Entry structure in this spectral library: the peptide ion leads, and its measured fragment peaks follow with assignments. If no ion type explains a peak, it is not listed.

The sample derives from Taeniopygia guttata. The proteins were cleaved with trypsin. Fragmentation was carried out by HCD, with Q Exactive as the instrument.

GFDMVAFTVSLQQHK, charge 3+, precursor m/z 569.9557
(120.081,999) immonium F; (129.102,150) y(1)-H2O; (130.086,80) y(1)-NH3; (147.113,131) y(1);
(171.113,48) int. VA; (173.128,50) int. TV-CO; (177.102,391) a(2); (201.124,41) int. TV;
(203.120,37) int. MV-CO; (205.097,82) b(2); (219.080,81) int. DM-CO; (231.114,48) int. MV;
(247.074,104) int. DM; (302.151,41) int. MVA; (320.124,94) b(3); (346.144,81) int. DMV;
(740.401,128) y(6); (839.471,54) y(7); (940.522,61) y(8); (1087.584,43) y(9);
(1158.618,46) y(10)
Reliability: 99%

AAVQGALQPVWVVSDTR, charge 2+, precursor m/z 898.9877
(129.066,52) int. GA; (143.082,83) b(2); (175.119,150) y(1); (186.088,80) int. QG;
(197.128,100) int. PV; (226.118,63) int. QP; (228.134,162) int. VQ; (242.150,204) b(3);
(257.123,116) int. QGA; (276.167,346) y(2); (325.187,56) int. QPV; (342.212,49) a(4);
(370.209,153) b(4); (427.228,68) b(5); (470.269,57) a(6); (478.225,50) y(4);
(498.267,163) b(6); (577.294,88) y(5); (611.353,85) b(7); (676.360,100) y(6);
(862.444,101) y(7); (1058.562,999) y(9); (1169.593,68) y(10)-NH3; (1186.622,299) y(10);
(1299.707,245) y(11); (1427.763,237) y(13)
Reliability: 99%

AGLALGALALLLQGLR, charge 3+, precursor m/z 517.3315
(157.133,115) int. LA-CO; (158.093,96) y(1)-NH3; (171.114,108) int. GL; (175.119,375) y(1);
(185.129,97) int. LA; (199.181,142) int. LL-CO; (227.173,94) int. LL; (242.149,732) b(3);
(285.192,97) a(4); (313.186,422) b(4); (345.226,520) y(3); (398.275,144) a(5);
(426.271,179) b(5); (473.282,999) y(4); (526.336,74) a(7); (554.329,277) b(7);
(586.367,970) y(5); (667.416,110) b(8); (699.451,636) y(6); (738.444,306) b(9);
(812.531,448) y(7); (883.566,162) y(8)
Reliability: 99%

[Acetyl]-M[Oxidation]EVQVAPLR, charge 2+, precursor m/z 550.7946
(84.045,93) immonium E-H2O; (86.097,802) immonium L/I; (101.071,121) immonium Q; (162.059,108) a(1);
(175.119,210) y(1); (190.053,999) b(1); (255.098,130) b(2)-CH4SO; (319.095,319) b(2);
(339.166,78) int. EVQ-H2O; (357.179,61) int. EVQ; (368.229,80) y(3)-NH3; (385.254,255) y(3);
(390.167,89) a(3); (418.162,109) b(3); (456.295,255) y(4); (555.360,252) y(5);
(666.394,56) y(6)-NH3; (683.420,469) y(6); (782.490,135) y(7); (911.533,269) y(8)
Reliability: 99%

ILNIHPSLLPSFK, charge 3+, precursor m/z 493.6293
(110.072,249) immonium H; (120.081,999) immonium F; (129.102,119) y(1)-H2O; (130.086,75) y(1)-NH3;
(147.113,124) y(1); (185.092,26) int. PS; (199.181,208) a(2); (200.139,52) int. LN-CO;
(201.123,27) int. SL; (227.176,46) b(2); (228.134,70) int. LN; (235.107,41) int. SF;
(251.150,37) int. IH; (294.181,41) y(2); (298.177,28) int. PSL; (341.219,26) b(3);
(365.193,56) int. NIH; (478.267,194) y(4); (791.464,28) y(7); (888.520,213) b(8);
(1025.578,23) y(9)
Reliability: 99%

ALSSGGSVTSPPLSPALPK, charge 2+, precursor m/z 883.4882
(129.102,333) y(1)-H2O; (130.086,175) y(1)-NH3; (147.113,234) y(1); (157.133,320) a(2);
(169.098,73) int. PA; (185.129,298) b(2); (226.155,71) y(2)-H2O; (244.165,506) y(2);
(254.148,71) b(3)-H2O; (525.339,353) y(5); (542.253,86) b(7)-H2O; (612.367,93) y(6);
(919.561,999) y(9); (1006.592,397) y(10); (1107.642,566) y(11)
Reliability: 99%